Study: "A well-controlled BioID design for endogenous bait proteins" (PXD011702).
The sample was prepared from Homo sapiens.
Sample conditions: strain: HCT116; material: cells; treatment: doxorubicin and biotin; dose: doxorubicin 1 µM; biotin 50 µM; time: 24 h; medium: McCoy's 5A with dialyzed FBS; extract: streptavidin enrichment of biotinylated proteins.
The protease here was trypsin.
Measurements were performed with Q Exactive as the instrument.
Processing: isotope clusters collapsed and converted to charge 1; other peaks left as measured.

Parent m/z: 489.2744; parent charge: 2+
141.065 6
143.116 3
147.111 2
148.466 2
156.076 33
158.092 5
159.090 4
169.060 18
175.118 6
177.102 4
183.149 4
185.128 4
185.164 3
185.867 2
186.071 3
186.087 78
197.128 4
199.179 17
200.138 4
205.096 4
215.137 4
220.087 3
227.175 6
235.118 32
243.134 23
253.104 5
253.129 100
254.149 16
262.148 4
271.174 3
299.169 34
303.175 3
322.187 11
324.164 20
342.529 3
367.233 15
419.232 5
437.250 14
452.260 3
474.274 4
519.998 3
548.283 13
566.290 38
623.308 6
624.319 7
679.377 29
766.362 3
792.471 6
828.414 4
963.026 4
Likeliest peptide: ANLLEIAPH [near certain, 99%]
Chemical formula: C44H72N12O13; Calculated mass: 976.5342 Da; Mass error: +0.1 ppm; Intensity explained: 75%; Cleavages seen: 7 of 8; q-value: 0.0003; From protein: Glycerol-3-phosphate dehydrogenase, mitochondrial (GPD2, P43304); Position in protein: 145-153; Cleavage: one end was not made by the enzyme
Peak identities:
y1+: 156.076
a2+: 158.092
b2-NH3+: 169.060
internal-IA: 185.128
b2+: 186.087
internal-LL-CO: 199.179
internal-LE-CO: 215.137
internal-LL: 227.175
y2-H2O+: 235.118
internal-LE: 243.134
y2+: 253.129
a3+: 271.174
b3+: 299.169
y3+: 324.164
y4+: 437.250
y5-H2O+: 548.283
y5+: 566.290
y6+: 679.377